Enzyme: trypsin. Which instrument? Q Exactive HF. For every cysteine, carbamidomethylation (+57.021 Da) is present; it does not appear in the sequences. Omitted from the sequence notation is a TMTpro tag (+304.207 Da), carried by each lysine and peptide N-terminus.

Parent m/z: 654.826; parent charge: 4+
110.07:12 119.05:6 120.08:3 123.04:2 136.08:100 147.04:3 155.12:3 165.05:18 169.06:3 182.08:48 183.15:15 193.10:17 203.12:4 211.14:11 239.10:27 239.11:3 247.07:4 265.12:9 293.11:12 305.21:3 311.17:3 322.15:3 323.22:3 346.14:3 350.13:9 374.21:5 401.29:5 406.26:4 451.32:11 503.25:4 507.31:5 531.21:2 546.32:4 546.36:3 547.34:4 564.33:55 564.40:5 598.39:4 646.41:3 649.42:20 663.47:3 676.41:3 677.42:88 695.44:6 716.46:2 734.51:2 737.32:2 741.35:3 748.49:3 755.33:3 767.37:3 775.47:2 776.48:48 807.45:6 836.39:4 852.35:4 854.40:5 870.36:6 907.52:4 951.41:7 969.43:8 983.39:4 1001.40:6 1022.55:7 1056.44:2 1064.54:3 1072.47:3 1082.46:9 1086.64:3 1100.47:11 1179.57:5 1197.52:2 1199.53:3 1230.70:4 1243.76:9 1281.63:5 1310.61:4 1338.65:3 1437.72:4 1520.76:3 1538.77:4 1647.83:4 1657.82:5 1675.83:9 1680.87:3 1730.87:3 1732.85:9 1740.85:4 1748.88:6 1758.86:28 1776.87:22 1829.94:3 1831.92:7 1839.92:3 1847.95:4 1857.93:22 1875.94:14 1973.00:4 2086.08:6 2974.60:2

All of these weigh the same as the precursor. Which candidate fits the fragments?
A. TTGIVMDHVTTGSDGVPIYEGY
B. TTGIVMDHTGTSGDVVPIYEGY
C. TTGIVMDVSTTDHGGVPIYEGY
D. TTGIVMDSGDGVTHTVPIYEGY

D, namely TTGIVMDSGDGVTHTVPIYEGY. Matched b and y ions stand at 15 for A, 15 for B, 15 for C and 21 for D.

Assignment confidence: very high
Fragment matches: 110.07 (imm(H)), 136.08 (imm(Y)), 182.08 (y1), 183.15 (int PI-CO), 211.14 (int PI), 239.10 (y2), 239.11 (int TH), 247.07 (int MD), 265.12 (int YE-CO), 293.11 (int YE), 305.21 (whole tag), 346.14 (int VMD), 350.13 (y3-H2O), 374.21 (int PIY), 406.26 (b1), 503.25 (int PIYE), 507.31 (b2), 531.21 (y4), 546.32 (b3-H2O), 564.33 (b3), 649.42 (a4), 677.42 (b4), 741.35 (y6), 748.49 (a5), 776.48 (b5), 907.52 (b6), 1022.55 (b7), 1179.57 (y10), 1281.63 (b10), 1338.65 (b11), 1437.72 (b12), 1520.76 (b13-H2O), 1538.77 (b13), 1647.83 (a14), 1657.82 (b14-H2O), 1675.83 (b14), 1748.88 (a15), 1758.86 (b15-H2O), 1776.87 (b15), 1847.95 (a16), 1857.93 (b16-H2O), 1875.94 (b16), 1973.00 (b17), 2086.08 (b18)